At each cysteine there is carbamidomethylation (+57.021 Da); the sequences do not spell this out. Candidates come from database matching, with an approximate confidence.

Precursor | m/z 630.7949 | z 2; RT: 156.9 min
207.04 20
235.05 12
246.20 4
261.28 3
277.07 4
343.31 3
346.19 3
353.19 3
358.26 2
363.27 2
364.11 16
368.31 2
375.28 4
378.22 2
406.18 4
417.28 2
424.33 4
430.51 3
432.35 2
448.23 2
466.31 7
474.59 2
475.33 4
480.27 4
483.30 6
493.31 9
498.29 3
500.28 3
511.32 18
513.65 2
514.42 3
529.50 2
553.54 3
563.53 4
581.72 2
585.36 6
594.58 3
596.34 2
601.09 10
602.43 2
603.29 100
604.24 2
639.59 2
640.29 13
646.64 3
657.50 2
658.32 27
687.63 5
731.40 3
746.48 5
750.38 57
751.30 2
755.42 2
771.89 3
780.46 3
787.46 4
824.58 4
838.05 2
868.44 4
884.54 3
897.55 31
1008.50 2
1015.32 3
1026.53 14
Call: SFEFFPMEAR
Reliability: near certain
Close rivals: none close
Monoisotopic mass: 1259.5645 Da; Share of listed intensity explained: 73%; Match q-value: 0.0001
What each peak is: 246.20 (y_2) | 375.28 (y_3) | 603.29 (y_5) | 750.38 (y_6) | 897.55 (y_7) | 1026.53 (y_8) | 235.05 (b_2) | 364.11 (b_3) | 511.32 (b_4) | 658.32 (b_5) | 755.42 (b_6) | 358.26 (y_3-NH3) | 585.36 (y_5-H2O) | 1008.50 (y_8-H2O) | 346.19 (b_3-H2O) | 493.31 (b_4-H2O) | 640.29 (b_5-H2O) | 868.44 (b_7-H2O) | 207.04 (a_2) | 483.30 (a_4) | 604.24 (y_5 iso1) | 751.30 (y_6 iso1)

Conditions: The sample was prepared from Leishmania donovani. Recorded for this sample: strain: HU3; material: promastigote cells; time: mid-logarithmic growth phase; medium: RPMI with 10% fetal bovine serum and hemin. Enzyme: trypsin. Instrument for these spectra: LTQ Orbitrap Velos. MS2 resolution: low (0.5 m/z tolerance).